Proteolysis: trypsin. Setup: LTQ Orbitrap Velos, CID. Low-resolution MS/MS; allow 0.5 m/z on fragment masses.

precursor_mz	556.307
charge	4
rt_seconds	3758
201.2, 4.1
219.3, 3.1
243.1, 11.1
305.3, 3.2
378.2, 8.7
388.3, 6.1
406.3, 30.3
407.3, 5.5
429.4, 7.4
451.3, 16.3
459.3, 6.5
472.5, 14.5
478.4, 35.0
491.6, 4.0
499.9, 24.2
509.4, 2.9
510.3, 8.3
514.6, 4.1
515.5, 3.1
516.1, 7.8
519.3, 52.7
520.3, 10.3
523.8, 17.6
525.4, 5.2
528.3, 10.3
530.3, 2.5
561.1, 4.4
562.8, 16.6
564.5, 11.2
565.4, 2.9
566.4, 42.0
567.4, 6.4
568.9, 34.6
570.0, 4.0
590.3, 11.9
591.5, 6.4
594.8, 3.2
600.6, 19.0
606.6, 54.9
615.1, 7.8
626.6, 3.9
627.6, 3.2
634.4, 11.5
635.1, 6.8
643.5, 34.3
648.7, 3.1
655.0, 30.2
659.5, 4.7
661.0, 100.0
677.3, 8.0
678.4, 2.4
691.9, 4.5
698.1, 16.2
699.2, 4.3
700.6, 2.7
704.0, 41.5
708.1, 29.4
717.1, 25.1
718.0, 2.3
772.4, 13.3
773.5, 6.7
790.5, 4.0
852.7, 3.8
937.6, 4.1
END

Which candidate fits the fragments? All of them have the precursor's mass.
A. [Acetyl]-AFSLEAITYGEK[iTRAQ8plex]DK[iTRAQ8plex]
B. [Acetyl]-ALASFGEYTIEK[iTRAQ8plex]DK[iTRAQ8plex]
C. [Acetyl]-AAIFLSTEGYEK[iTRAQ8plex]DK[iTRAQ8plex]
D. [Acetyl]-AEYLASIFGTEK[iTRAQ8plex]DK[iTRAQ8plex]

D

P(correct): 99%
Ion assignments:
243.1	b2
378.2	a3
406.3	b3
407.3	b3 13C
451.3	y1
478.4	y7^3
499.9	y3^2
519.3	b4
520.3	b4 13C
564.5	y4^2
566.4	y2
567.4	y2 13C
568.9	y10^3
590.3	b5
606.6	y11^3
643.5	y6^2
661.0	y12^3
677.3	b6
678.4	b6 13C
704.0	y13^3
708.1	y7-H2O^2
717.1	y7^2
772.4	b7-H2O
790.5	b7
852.7	y10^2
937.6	b8